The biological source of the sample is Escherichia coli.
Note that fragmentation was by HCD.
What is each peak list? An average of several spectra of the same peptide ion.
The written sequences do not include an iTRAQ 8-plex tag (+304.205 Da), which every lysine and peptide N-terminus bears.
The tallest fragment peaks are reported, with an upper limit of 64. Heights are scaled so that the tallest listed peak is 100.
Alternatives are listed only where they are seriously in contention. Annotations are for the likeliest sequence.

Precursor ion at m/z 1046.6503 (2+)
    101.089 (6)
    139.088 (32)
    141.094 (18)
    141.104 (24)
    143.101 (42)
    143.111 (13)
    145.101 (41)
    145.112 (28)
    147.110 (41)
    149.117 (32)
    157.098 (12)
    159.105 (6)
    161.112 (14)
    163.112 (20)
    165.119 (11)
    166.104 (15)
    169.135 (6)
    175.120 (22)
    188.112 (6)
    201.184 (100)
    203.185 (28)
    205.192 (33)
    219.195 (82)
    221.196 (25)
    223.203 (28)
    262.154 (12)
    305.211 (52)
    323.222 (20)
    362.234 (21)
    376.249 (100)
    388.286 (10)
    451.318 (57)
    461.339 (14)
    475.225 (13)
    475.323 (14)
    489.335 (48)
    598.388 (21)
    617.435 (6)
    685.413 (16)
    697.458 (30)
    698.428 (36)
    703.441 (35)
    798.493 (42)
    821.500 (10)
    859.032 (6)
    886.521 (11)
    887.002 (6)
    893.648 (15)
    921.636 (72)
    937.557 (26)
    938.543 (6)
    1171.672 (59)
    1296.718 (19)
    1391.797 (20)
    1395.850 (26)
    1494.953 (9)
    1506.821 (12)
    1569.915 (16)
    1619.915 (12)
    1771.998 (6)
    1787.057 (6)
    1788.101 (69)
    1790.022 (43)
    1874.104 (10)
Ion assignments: 451.32 -> y1 +K, 598.39 -> y2 +F, 697.46 -> y3 +V, 1171.67 -> y7, 859.03 -> y9²⁺ +IK, 376.25 -> b1 +A, 489.34 -> b2 +I, 921.64 -> b3 +K, 1395.85 -> b7, 698.43 -> b7²⁺, 821.50 -> b9²⁺ +VF, 461.34 -> a2, 893.65 -> a3, 475.23 -> internal PVYD, 305.21 -> whole tag
Candidate peptides:
#1 AIKPVYDVFK: 99%
Modifications: only the fixed ones | Calculated monoisotopic mass: 2091.2860 Da | Explained intensity: 33% | Backbone bonds with an ion: 6 of 9 | From protein: sn-glycerol-3-phosphate-binding periplasmic protein UgpB (ugpB, P0AG80) | Protein's organism: Escherichia coli | Residues whose order the peaks leave open: P4-D7